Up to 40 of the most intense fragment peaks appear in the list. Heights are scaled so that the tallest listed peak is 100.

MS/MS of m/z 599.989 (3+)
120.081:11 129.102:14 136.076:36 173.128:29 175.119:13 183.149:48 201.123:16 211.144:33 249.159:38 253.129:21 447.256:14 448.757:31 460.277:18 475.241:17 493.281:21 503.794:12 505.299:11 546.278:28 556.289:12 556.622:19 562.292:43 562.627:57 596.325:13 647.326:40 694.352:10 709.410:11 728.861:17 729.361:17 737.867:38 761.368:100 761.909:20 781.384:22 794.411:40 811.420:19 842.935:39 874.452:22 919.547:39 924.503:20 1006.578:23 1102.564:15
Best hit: IPIEDKDLINTANWR (very high, 99%)
Chemical formula: C80H128N22O25; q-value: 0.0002; Protein match: Desmocollin-3 (DSC3, Q14574); Taxon: Homo sapiens
Explained peaks:
120.081 11 unknown
129.102 14 unknown
136.076 36 unknown
173.128 29 unknown
175.119 13 y1
183.149 48 a2
201.123 16 unknown
211.144 33 b2
249.159 38 unknown
253.129 21 unknown
447.256 14 unknown
448.757 31 unknown
460.277 18 unknown
475.241 17 y3
493.281 21 unknown
503.794 12 unknown
505.299 11 unknown
546.278 28 y4
556.289 12 unknown
556.622 19 unknown
562.292 43 y14³⁺
562.627 57 y14³⁺ 13C
596.325 13 unknown
647.326 40 y5
694.352 10 unknown
709.410 11 unknown
728.861 17 y12-H2O²⁺
729.361 17 y12-NH3²⁺
737.867 38 y12²⁺
761.368 100 y6
761.909 20 unknown
781.384 22 unknown
794.411 40 y13²⁺
811.420 19 b7
842.935 39 y14²⁺
874.452 22 y7
919.547 39 unknown
924.503 20 b8
1006.578 23 unknown
1102.564 15 y9

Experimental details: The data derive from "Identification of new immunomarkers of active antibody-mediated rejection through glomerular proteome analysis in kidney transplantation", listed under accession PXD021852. Taxonomy: Homo sapiens. Recorded for this sample: material: laser-microdissected glomeruli from FFPE kidney allograft biopsy. The protein sample was treated with trypsin for digestion. What were the spectra measured on? Orbitrap Fusion Lumos.